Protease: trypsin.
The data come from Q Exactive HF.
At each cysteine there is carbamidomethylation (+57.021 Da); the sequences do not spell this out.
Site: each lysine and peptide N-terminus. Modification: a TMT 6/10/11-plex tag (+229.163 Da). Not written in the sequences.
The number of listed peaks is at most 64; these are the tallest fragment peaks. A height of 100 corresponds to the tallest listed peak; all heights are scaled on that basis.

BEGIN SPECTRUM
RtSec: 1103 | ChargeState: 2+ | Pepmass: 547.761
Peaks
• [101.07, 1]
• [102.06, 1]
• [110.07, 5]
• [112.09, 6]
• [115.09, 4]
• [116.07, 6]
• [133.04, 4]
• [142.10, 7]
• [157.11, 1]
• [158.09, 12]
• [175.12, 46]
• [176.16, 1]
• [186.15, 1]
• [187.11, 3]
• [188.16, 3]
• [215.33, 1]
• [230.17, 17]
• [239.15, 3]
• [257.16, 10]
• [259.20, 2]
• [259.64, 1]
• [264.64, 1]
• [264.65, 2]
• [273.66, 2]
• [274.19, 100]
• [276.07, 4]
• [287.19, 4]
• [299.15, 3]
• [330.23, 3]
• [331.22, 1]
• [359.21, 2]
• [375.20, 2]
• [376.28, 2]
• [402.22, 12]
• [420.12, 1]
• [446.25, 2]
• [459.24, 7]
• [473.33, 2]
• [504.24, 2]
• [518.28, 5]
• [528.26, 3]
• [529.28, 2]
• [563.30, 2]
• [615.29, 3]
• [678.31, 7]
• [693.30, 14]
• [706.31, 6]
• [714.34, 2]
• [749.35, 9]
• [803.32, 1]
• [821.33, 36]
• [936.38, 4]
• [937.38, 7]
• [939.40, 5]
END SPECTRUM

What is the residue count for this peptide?
A total of 8 residues.

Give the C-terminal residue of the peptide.
Arginine (R).

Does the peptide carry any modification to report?
None to report.

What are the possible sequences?
GDGSCDVR
ID confidence: almost certain

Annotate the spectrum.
[(274.19, "y2"), (175.12, "y1"), (821.33, "b6"), (230.17, "cleaved tag"), (693.30, "y6"), (158.09, "y1-NH3"), (402.22, "b2"), (257.16, "y2-NH3"), (678.31, "a5"), (459.24, "b3"), (706.31, "b5"), (112.09, "Imm-R-NH3"), (287.19, "b1"), (133.04, "Imm-C(cam)"), (276.07, "internal CD"), (528.26, "b4-H2O"), (259.20, "a1"), (420.12, "internal DGSC"), (157.11, "y1-H2O"), (803.32, "b6-H2O")]

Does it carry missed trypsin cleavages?
Missed sites: 0.